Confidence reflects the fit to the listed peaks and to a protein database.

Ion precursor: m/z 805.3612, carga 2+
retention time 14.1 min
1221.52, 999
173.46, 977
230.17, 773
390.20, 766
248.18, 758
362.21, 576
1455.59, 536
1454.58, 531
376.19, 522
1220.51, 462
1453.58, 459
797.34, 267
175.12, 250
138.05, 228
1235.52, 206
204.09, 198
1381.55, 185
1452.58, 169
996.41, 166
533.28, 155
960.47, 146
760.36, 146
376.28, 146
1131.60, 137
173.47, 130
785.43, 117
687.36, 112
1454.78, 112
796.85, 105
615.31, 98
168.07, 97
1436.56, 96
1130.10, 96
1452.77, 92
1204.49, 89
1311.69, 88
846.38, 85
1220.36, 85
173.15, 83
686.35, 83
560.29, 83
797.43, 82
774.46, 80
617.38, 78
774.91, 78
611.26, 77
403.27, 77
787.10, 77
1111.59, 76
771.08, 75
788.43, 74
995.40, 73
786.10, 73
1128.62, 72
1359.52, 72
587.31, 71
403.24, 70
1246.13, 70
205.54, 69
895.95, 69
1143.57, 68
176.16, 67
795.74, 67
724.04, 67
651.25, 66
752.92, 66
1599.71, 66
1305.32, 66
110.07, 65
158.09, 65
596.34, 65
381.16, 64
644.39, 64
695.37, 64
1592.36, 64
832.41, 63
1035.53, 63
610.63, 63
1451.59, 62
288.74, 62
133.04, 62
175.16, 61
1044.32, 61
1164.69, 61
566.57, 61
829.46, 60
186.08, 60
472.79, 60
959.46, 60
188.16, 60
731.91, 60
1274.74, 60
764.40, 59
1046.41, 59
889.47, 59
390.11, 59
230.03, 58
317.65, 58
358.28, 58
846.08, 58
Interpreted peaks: y1+ +R at 175.12 | y3+ +NS at 376.19 | y5+ +C[Carbamidomethyl]D at 651.25 | y8+ +AC[Carbamidomethyl]I at 995.40 | y10+ +PQ at 1220.51 | b1+ +[TMT6plex]-C[Carbamidomethyl] at 390.20 | b3+ +PQ at 615.31 | b4+ +A at 686.35 | b5+ +C[Carbamidomethyl] at 846.38 | b6+ +I at 959.46 | y1-NH3+ at 158.09 | a1+ at 362.21 | prec-NH3++ at 796.85 | internal-C[Carbamidomethyl]DN at 390.11 | imm(C(cam)) at 133.04 | intact tag at 230.17
Call: [TMT6plex]-C[Carbamidomethyl]PQAC[Carbamidomethyl]IC[Carbamidomethyl]DNSR (99%)
PTMs: a TMT 6/10/11-plex tag on the N-terminus, carbamidomethylation on C1, carbamidomethylation on C5 and carbamidomethylation on C7
Chemical formula: C59[13C]4H105N20[15N]O22S3
Calculated mass: 1608.7010 Da
Precursor mass error: +4.3 ppm
Backbone bonds with an ion: 7 of 10
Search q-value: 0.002
From protein: Chondroadherin-like protein (CHADL, Q6NUI6)
Organism: Homo sapiens
Order not shown by the fragments: P2-Q3, C7-D8, N9-S10

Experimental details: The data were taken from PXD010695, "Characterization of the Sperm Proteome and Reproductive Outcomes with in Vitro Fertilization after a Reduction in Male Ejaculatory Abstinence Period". Species: Homo sapiens. Conditions of this sample: material: sperm from semen; clinical group: normal. enzyme=trypsin. Instrument used: Orbitrap Fusion. Fragmentation used: HCD.